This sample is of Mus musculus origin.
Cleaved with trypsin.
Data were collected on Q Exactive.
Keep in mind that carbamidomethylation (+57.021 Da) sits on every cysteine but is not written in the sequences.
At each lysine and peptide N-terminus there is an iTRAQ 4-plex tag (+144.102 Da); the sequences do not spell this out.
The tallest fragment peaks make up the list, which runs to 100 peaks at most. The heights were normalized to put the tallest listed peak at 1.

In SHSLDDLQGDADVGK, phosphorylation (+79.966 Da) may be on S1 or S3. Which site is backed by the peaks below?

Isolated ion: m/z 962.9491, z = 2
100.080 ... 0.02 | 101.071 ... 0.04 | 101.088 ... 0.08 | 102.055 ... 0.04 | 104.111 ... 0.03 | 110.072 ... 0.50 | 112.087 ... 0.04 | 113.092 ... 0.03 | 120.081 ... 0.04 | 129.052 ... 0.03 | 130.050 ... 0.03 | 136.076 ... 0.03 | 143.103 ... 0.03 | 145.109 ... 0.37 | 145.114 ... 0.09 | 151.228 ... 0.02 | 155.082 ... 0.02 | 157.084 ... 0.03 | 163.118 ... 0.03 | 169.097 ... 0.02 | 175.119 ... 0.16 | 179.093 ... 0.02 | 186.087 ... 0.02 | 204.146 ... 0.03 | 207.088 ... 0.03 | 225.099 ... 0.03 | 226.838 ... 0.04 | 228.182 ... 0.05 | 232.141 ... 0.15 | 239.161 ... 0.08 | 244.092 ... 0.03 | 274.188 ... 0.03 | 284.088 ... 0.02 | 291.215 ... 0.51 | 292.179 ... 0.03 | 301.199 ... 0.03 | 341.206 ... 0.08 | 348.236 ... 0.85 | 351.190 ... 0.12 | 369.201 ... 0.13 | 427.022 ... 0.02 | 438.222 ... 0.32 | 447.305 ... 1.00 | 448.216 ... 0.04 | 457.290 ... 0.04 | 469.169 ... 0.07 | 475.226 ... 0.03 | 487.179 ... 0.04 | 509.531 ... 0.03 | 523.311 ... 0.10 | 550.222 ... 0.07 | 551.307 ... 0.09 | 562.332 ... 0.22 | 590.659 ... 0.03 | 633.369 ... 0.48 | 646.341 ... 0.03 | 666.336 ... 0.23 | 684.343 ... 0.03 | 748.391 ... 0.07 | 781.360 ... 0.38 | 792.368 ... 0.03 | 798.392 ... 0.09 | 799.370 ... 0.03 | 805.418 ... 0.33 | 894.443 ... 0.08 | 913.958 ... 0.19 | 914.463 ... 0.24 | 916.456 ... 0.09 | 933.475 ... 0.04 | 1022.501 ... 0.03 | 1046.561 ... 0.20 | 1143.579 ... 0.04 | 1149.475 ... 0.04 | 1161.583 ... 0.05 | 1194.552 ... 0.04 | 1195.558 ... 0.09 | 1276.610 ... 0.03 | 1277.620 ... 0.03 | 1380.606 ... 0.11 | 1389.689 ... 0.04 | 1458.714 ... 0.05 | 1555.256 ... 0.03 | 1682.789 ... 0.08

S3 accounts for b1 at 232.141 and b2 at 369.201, which S1 cannot do. With the modification at S3, the peptide reads SHS(+79.97)LDDLQGDADVGK.

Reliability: very high, 99%
Peak labels:
ion	m/z
y1 +K	291.215
y2 +G	348.236
y3 +V	447.305
y4 +D	562.332
y5 +A	633.369
y6 +D	748.391
y7 +G	805.418
y8 +Q	933.475
y9 +L	1046.561
y10 +D	1161.583
y11 +D	1276.610
y12 +L	1389.689
b1 +S	232.141
b2 +H	369.201
y1-NH3	274.188
y8-NH3	916.456
y10-H2O	1143.579
y13-H3PO4	1458.714
y14-H3PO4^2	798.392
b2-H2O	351.190
b3-H3PO4	438.222
b4-H3PO4	551.307
b5-H3PO4	666.336
b6-H3PO4	781.360
b7-H3PO4	894.443
b8-H3PO4	1022.501
b10-H3PO4	1194.552
b12-H3PO4	1380.606
a1	204.146
a2	341.206
prec-H3PO4^2	913.958
int QG	186.087
int GDA	244.092
immonium Q	101.071
immonium H	110.072
tag ion	145.109
prec-H3PO4^2+i	914.463
y11+i	1277.620